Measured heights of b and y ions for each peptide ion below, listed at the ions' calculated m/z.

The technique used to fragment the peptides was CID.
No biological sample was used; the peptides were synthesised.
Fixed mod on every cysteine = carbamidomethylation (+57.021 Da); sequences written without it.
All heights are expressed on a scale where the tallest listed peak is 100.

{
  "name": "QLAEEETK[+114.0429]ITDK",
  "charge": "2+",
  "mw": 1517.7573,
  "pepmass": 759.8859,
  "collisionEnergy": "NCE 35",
  "peak_list": [[1390.706,1,"y11"],[1372.659,9,"b11"],[1277.622,90,"y10"],[1257.632,8,"b10"],[1206.585,39,"y9"],[1156.584,34,"b9"],[1077.542,91,"y8"],[1043.500,18,"b8"],[948.500,84,"y7"],[819.457,91,"y6"],[801.362,11,"b7"],[718.409,66,"y5"],[700.315,21,"b6"],[695.857,21,"y11 2+"],[686.833,14,"b11 2+"],[639.315,74,"y10 2+"],[603.796,26,"y9 2+"],[571.272,34,"b5"],[539.275,5,"y8 2+"],[476.271,83,"y4"],[474.753,3,"y7 2+"],[442.230,8,"b4"],[410.232,4,"y6 2+"],[363.187,100,"y3"],[313.187,18,"b3"],[262.140,22,"y2"],[242.150,12,"b2"]]
}

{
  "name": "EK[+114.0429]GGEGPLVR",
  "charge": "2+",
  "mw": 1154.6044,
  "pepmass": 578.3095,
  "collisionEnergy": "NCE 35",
  "peak_list": [[1026.569,2,"y9"],[981.500,12,"b9"],[882.432,1,"b8"],[784.431,91,"y8"],[727.410,12,"y7"],[672.295,2,"b6"],[670.388,10,"y6"],[615.273,7,"b5"],[541.346,100,"y5"],[513.788,16,"y9 2+"],[491.254,1,"b9 2+"],[486.231,2,"b4"],[484.324,16,"y4"],[441.719,4,"b8 2+"],[429.209,7,"b3"],[392.719,1,"y8 2+"],[387.271,2,"y3"],[372.188,20,"b2"],[336.651,2,"b6 2+"],[335.698,2,"y6 2+"],[274.187,13,"y2"],[271.176,6,"y5 2+"],[175.119,17,"y1"]]
}

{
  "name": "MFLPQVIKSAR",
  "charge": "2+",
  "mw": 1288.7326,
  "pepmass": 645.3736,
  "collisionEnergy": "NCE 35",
  "peak_list": [[1158.699,1,"y10"],[1115.628,7,"b10"],[1044.591,2,"b9"],[1011.631,10,"y9"],[957.559,2,"b8"],[898.547,93,"y8"],[829.464,6,"b7"],[801.494,6,"y7"],[716.380,5,"b6"],[673.436,15,"y6"],[617.312,15,"b5"],[579.853,7,"y10 2+"],[574.367,14,"y5"],[558.318,1,"b10 2+"],[522.799,2,"b9 2+"],[506.319,43,"y9 2+"],[489.253,2,"b4"],[461.283,10,"y4"],[449.777,100,"y8 2+"],[401.251,4,"y7 2+"],[392.200,16,"b3"],[333.188,6,"y3"],[279.116,23,"b2"],[246.156,2,"y2"]]
}

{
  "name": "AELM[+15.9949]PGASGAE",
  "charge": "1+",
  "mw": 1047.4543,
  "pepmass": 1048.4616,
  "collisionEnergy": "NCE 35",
  "peak_list": [[901.408,22,"b10"],[848.382,6,"y9"],[830.371,5,"b9"],[773.350,11,"b8"],[735.298,8,"y8"],[686.318,11,"b7"],[615.281,1,"b6"],[588.262,100,"y7"],[461.206,1,"b4"]]
}

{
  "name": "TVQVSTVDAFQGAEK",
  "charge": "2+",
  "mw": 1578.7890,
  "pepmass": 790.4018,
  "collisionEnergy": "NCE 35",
  "peak_list": [[1433.691,10,"b14"],[1379.680,7,"y13"],[1304.648,9,"b13"],[1251.622,26,"y12"],[1233.611,2,"b12"],[1176.589,14,"b11"],[1152.553,63,"y11"],[1065.521,41,"y10"],[1048.531,10,"b10"],[964.473,37,"y9"],[901.463,9,"b9"],[865.405,100,"y8"],[830.425,8,"b8"],[750.378,22,"y7"],[739.878,3,"y14 2+"],[715.398,19,"b7"],[690.344,72,"y13 2+"],[679.341,47,"y6"],[626.314,1,"y12 2+"],[616.330,9,"b6"],[533.264,4,"y10 2+"],[532.273,18,"y5"],[515.282,20,"b5"],[482.740,2,"y9 2+"],[428.250,23,"b4"],[404.214,27,"y4"],[375.693,2,"y7 2+"],[347.193,2,"y3"],[329.182,20,"b3"],[276.155,3,"y2"]]
}

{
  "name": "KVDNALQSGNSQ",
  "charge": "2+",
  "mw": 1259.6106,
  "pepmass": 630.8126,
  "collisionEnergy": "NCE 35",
  "peak_list": [[1114.549,31,"b11"],[1033.454,6,"y10"],[1027.517,25,"b10"],[918.428,7,"y9"],[913.474,7,"b9"],[856.452,25,"b8"],[804.385,7,"y8"],[769.420,100,"b7"],[733.348,21,"y7"],[641.362,40,"b6"],[620.263,49,"y6"],[557.778,16,"b11 2+"],[528.278,19,"b5"],[514.262,3,"b10 2+"],[492.205,75,"y5"],[457.241,12,"b4"],[405.173,7,"y4"],[385.214,1,"b7 2+"],[348.151,3,"y3"],[343.198,5,"b3"],[234.108,9,"y2"],[228.171,2,"b2"]]
}

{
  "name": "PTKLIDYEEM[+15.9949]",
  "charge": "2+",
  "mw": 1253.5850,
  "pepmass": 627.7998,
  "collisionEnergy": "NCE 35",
  "peak_list": [[1157.539,7,"y9"],[1089.546,61,"b9"],[1056.492,16,"y8"],[960.504,51,"b8"],[928.397,19,"y7"],[831.461,55,"b7"],[815.313,15,"y6"],[702.229,59,"y5"],[668.398,71,"b6"],[587.202,73,"y4"],[579.273,18,"y9 2+"],[553.371,100,"b5"],[545.277,24,"b9 2+"],[480.755,10,"b8 2+"],[440.287,31,"b4"],[424.138,12,"y3"],[416.234,2,"b7 2+"],[327.203,19,"b3"],[295.096,21,"y2"],[277.189,27,"b5 2+"],[199.108,3,"b2"]]
}

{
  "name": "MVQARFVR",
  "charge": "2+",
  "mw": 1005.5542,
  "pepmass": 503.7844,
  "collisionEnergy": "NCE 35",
  "peak_list": [[832.450,100,"b7"],[776.453,12,"y6"],[733.381,24,"b6"],[648.394,20,"y5"],[586.313,32,"b5"],[577.357,20,"y4"],[438.264,28,"y7 2+"],[430.212,24,"b4"],[421.256,36,"y3"],[416.729,12,"b7 2+"],[388.730,20,"y6 2+"],[367.194,4,"b6 2+"],[359.175,20,"b3"],[324.701,8,"y5 2+"],[289.182,8,"y4 2+"],[274.187,16,"y2"],[231.116,20,"b2"],[175.119,52,"y1"]]
}